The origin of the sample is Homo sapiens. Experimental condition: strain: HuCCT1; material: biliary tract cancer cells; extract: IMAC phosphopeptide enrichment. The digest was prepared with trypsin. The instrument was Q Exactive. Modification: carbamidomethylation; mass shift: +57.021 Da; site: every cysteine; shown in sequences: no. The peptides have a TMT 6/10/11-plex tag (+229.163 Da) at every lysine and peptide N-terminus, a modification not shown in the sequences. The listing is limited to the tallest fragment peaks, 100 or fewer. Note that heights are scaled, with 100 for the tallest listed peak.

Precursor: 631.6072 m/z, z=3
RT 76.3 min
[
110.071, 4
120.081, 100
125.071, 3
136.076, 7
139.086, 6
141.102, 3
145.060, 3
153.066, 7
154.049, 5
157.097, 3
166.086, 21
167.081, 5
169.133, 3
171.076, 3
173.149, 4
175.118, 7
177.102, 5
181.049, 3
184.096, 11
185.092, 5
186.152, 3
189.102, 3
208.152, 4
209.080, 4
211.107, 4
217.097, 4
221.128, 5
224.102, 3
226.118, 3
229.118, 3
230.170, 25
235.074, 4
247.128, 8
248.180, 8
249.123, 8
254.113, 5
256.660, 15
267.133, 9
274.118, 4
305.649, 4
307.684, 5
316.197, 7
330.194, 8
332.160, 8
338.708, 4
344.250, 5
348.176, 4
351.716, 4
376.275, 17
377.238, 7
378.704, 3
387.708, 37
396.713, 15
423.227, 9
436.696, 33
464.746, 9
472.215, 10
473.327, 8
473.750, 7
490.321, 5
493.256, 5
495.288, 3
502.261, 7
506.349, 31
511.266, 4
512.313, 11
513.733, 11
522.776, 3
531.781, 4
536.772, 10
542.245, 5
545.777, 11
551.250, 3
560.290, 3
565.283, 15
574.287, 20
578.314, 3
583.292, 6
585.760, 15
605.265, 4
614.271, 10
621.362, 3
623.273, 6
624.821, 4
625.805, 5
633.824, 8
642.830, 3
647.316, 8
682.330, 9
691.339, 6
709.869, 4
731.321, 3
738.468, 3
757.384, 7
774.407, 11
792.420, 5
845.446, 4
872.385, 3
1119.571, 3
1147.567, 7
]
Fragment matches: y1 (166.086); y2 (267.133); b3++ (305.649); b5 (872.385); b5++ (436.696); b6++ (472.215); b8++ (551.250); b10++ (623.273); y2-H2O (249.123); b3-H3PO4 (512.313); b3-H3PO4++ (256.660); b4-H3PO4++ (330.194); b5-H3PO4 (774.407); b5-H3PO4++ (387.708); b6-H3PO4 (845.446); b6-H3PO4++ (423.227); b7-H3PO4++ (473.750); b7-H2O++ (513.733); b8-H3PO4++ (502.261); b8-H2O++ (542.245); b9-H3PO4++ (545.777); b9-H2O++ (585.760); b10-H3PO4 (1147.567); b10-H3PO4++ (574.287); b10-H2O++ (614.271); b12-H3PO4++ (691.339); b12-H2O++ (731.321); internal-GS (145.060); internal-SM[Oxidation] (235.074); Imm-F (120.081); tag ion (230.170)
Shortlist:
- RGS[Phospho]FDATGSGFSM[Oxidation]TF [almost certain, 99%]
Modifications: phosphorylation on S3 and oxidation on M13 | Chemical formula: C76[13C]4H119N19[15N]O29PS | Calculated monoisotopic mass: 1891.8015 Da | Error: -0.9 ppm | Bond coverage: 7 of 14 | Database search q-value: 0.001 | Taxon: Homo sapiens | Precursor neutral mass: 1891.800 Da | Termini: one end was not made by the enzyme | Order not shown by the fragments: R1-S3, F4-D5, T7-G8, S9-G10, F11-M13